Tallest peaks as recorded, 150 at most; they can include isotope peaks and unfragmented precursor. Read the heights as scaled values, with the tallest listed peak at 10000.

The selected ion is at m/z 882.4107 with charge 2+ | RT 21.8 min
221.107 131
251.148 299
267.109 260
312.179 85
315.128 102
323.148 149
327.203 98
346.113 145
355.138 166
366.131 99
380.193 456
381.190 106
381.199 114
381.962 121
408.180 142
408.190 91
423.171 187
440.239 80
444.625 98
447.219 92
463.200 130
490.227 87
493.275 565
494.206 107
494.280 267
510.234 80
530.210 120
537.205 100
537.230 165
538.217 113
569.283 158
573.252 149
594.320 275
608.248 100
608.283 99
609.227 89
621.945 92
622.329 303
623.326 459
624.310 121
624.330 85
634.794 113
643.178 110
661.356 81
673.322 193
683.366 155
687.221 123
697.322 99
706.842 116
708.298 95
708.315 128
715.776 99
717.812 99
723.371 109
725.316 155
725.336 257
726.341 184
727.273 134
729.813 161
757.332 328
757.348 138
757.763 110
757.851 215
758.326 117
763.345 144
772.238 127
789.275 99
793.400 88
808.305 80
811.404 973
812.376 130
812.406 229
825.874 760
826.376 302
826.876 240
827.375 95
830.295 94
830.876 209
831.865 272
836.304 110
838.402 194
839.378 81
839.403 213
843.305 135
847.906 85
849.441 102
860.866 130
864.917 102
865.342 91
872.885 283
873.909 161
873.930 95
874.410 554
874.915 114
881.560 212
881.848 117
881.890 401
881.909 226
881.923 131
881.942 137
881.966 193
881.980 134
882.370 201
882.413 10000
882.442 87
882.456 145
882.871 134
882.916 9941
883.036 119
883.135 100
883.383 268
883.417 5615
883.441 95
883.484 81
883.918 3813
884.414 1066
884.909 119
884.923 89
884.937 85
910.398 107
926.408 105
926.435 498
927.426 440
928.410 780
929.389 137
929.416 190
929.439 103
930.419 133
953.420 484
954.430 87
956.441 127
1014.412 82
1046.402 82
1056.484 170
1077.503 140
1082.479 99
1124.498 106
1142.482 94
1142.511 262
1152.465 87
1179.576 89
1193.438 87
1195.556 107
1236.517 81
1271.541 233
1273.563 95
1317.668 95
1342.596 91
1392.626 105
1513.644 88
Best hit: IHELESEN(+0.98)ELEQHR (0.99)
Modifications: deamidation on N8
Molecular formula: C73H114N22O29
Theoretical neutral mass: 1762.8122 Da
Matched intensity: 32%
Backbone bonds with an ion: 11 of 13
Fragment ions: 882.413 [p++] | 811.404 [y6+] | 825.874 [y13++] | 493.275 [b4+] | 926.435 [y7+] | 953.420 [b8+] | 380.193 [b3+] | 622.329 [b5+] | 826.376 [y13++ isotope] | 251.148 [b2+] | 494.280 [b4+ isotope] | 1142.511 [y9+] | 826.876 [y13++ 2nd isotope] | 1271.541 [y10+] | 812.406 [y6+ isotope] | 757.851 [y12++ isotope] | 838.402 [b7+] | 873.909 [p-NH3++] | 569.283 [y4+] | 757.348 [y12++] | 381.199 [b3+ isotope] | 1195.556 [b10+] | 1124.498 [y9-H2O+] | 717.812 [b12-H2O++] | 1082.479 [b9+] | 827.375 [y13++ 3rd isotope] | 793.400 [y6-H2O+] | 954.430 [b8+ isotope] | 312.179 [y2+] | 440.239 [y3+]

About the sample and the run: Origin (species): Adineta vaga. Sample details: material: whole animal soluble protein extract. Proteolytic enzyme: trypsin. The instrument was timsTOF Pro.